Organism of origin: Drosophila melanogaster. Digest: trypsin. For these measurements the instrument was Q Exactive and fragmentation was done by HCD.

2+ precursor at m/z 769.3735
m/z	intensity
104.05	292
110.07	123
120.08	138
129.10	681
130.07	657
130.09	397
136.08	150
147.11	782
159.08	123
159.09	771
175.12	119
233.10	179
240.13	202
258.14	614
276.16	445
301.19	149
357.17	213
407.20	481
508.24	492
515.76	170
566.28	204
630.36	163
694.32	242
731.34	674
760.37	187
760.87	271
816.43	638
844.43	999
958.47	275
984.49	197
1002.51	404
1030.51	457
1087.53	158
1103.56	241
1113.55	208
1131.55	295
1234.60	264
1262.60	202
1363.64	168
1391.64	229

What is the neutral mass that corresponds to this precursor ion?
By the relation M = (m/z − 1.00728) × 2, M is 1536.732 Da.

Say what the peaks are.
y1+ at 147.11; y2+ at 276.16; y3+ at 407.20; y4+ at 508.24; y5+ at 694.32; b7+ at 731.34; b8+ at 844.43; b9+ at 1030.51; b9++ at 515.76; b10+ at 1131.55; b10++ at 566.28; b11+ at 1262.60; b12+ at 1391.64; y1-H2O+ at 129.10; y1-NH3+ at 130.09; y2-H2O+ at 258.14; y12-H2O+ at 1363.64; b7-H2O++ at 357.17; b10-H2O+ at 1113.55; a8+ at 816.43; a9+ at 1002.51; a10+ at 1103.56; a11+ at 1234.60; precursor-H2O++ at 760.37; precursor-NH3++ at 760.87; internal TM at 233.10; Imm-M at 104.05; Imm-W at 159.09

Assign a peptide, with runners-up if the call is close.
RTNSGSQIWTMEK
Estimated confidence: secure

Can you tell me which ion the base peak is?
m/z 844.43 is due to b8+, that is, the first 8 residues (RTNSGSQI), charge 1+.

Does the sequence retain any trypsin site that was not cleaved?
1, C-terminal to R1.

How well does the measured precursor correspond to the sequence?
From the calculated m/z, 769.3750, an error of -2.0 ppm follows.